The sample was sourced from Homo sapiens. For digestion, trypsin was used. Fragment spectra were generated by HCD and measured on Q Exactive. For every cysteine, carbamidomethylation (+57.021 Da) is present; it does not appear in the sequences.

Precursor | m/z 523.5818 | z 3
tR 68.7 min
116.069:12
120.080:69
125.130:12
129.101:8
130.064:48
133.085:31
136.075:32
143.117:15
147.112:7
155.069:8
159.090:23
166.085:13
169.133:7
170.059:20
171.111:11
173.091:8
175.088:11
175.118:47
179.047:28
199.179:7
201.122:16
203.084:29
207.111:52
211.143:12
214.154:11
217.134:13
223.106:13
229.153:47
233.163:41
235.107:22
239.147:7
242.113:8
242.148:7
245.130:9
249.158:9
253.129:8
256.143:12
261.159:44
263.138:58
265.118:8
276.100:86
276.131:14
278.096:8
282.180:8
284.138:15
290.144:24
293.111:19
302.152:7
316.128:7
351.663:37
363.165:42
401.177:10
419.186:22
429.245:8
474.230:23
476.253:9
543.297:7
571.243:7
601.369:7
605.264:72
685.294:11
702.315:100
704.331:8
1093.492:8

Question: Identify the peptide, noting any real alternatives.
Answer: SFQIYEVPWEDR
Assignment confidence: almost certain, 99%
Alternative assignments: none close

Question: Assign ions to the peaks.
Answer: F immonium 120.080, Y immonium 136.075, W immonium 159.090, y1 175.118, a2 207.111, int. QI-CO 214.154, b2 235.107, int. QI 242.148, int. PW-CO 256.143, int. YE-CO 265.118, int. FQ 276.131, int. PW 284.138, y2 290.144, int. YE 293.111, int. WE 316.128, y5(2+) 351.663, b3 363.165, y3-H2O 401.177, y3 419.186, b4 476.253, y4 605.264, y5-NH3 685.294, y5 702.315, y8 1093.492

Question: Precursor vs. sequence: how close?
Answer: The calculated m/z comes out at 523.5842, for an error of -4.5 ppm.

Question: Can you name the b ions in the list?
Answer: b2, b3 and b4.